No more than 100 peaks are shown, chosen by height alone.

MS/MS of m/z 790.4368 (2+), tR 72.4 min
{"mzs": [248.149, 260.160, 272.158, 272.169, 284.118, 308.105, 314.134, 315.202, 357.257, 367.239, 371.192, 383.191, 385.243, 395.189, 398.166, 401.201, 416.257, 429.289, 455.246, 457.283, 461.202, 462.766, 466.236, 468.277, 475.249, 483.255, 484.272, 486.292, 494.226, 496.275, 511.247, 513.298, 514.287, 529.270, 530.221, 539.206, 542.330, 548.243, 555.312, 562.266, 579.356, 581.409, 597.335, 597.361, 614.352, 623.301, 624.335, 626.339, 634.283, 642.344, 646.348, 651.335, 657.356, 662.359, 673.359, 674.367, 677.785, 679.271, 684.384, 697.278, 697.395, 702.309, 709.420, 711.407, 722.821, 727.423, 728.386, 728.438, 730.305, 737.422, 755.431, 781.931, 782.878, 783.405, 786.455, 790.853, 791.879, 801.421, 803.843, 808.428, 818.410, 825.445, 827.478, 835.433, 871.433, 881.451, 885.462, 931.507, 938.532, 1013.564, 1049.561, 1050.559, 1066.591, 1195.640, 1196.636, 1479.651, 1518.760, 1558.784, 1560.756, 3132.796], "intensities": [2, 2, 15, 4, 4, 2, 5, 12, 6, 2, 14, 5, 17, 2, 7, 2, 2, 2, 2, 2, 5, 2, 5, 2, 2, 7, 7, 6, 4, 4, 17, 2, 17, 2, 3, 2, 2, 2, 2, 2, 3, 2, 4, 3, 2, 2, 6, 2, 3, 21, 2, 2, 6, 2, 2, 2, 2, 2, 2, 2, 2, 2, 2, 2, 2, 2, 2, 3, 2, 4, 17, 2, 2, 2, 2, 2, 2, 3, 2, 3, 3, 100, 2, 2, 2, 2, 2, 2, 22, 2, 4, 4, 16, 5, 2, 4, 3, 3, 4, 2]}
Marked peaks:
272.158  b3
315.202  y3
367.239  b4-18
371.192  internal-LEQ
385.243  b4
398.166  internal-PADN
486.292  a5
496.275  b5-18
511.247  internal-PADNL
514.287  b5
542.330  y5
614.352  a6
624.335  b6-18
642.344  b6
646.348  y12-17^2
657.356  y6
711.407  y13^2
728.386  y7
737.422  b7-18
755.431  b7
781.931  precursor-17^2
808.428  y8-17
825.445  y8
938.532  y9
1049.561  y10-17
1050.559  y10-17+i
1066.591  y10
1195.640  y11
1196.636  y11+i
ID: SALLEQIPADNLPAK
Estimated confidence: 99%
Modifications: none; Chemical formula: C70H118N18O23; Theoretical neutral mass: 1578.8617 Da; Mass error: -1.7 ppm; Backbone bonds with an ion: 10 of 14; Protein match: Sec14 cytosolic factor (sec14, Q10137); Position in protein: 244-258; Order taken from the database: S1-A2, N11-L12, P13-K15

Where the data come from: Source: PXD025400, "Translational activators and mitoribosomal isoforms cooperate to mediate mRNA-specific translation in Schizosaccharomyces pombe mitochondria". Species sampled: Schizosaccharomyces pombe 927. Sample details: material: mitochondria; extract: anti-cMyc immunoprecipitate. Digest: trypsin. For these measurements the instrument was timsTOF Pro.